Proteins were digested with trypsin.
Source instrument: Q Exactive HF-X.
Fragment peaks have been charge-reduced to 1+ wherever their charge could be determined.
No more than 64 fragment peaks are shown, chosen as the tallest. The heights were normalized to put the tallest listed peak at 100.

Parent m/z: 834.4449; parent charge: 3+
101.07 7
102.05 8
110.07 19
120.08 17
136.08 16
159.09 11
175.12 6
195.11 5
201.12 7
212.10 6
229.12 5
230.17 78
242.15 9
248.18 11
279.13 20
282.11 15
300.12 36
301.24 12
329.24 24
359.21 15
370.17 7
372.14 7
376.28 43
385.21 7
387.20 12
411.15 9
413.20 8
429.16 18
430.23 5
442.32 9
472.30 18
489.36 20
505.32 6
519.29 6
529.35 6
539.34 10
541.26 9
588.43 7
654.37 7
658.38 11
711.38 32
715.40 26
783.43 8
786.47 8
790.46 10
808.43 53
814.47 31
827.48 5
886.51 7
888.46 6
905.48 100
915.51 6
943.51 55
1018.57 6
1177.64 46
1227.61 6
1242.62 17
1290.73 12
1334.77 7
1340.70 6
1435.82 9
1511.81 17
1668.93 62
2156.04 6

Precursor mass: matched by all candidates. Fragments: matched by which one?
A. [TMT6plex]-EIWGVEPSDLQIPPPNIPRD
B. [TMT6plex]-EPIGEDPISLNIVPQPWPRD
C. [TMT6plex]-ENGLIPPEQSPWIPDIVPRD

Choice A, [TMT6plex]-EIWGVEPSDLQIPPPNIPRD. Tally of matched b and y ions: 12 for A, 3 for B and 2 for C.

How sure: near certain
What each peak is: Imm-Q at 101.07, Imm-E at 102.05, Imm-W at 159.09, whole tag at 230.17, internal-PSD-H2O at 282.11, internal-PSD at 300.12, b1 at 359.21, y3-NH3 at 370.17, y3 at 387.20, internal-VEPS at 413.20, internal-EPSD at 429.16, b2 at 472.30, internal-PPPNI at 519.29, internal-PSDLQ at 541.26, b3 at 658.38, y6 at 711.38, b4 at 715.40, a5 at 786.47, y7 at 808.43, b5 at 814.47, y8-NH3 at 888.46, y8 at 905.48, a6 at 915.51, b6 at 943.51, y9 at 1018.57, b9 at 1242.62